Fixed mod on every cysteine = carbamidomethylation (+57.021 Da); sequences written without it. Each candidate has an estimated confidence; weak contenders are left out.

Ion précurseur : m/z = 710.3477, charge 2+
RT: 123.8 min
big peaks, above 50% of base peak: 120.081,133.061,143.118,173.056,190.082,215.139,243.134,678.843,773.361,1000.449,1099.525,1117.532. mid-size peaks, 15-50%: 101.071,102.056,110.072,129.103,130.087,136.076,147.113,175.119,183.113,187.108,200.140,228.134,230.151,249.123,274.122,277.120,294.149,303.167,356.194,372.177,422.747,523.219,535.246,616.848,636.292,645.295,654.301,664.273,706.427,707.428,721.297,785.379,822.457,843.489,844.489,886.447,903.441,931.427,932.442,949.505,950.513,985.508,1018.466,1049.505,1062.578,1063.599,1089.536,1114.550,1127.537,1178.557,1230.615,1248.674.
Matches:
  FEYSHGPISVLGN [very strong]
Molecular formula: C65H94N16O20
Monoisotopic mass: 1418.6830 Da
Mass error: -1.5 ppm
Bonds covered: 8 of 12
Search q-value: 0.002
Protein: Cyclin dependent kinase 13 (CDK13, A0A8V0Z3K4)
Taxon: Gallus gallus
Cleavage: one end was not made by the enzyme
Interpreted peaks: 133.06 y1, 190.08 y2, 173.06 y2-NH3, 120.08 F immonium, 1000.45 b9-H2O, 1099.53 b10-H2O, 1117.53 b10, 136.08 Y immonium, 110.07 H immonium, 1018.47 b9, 303.17 y3, 931.43 b8, 1230.62 b11, 721.30 b6, 249.12 a2, 277.12 b2, 903.44 a8, 664.27 b5, 1089.54 a10, 102.06 E immonium

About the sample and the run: Proteolysis: trypsin. Fragmentation: HCD; instrument: Q Exactive.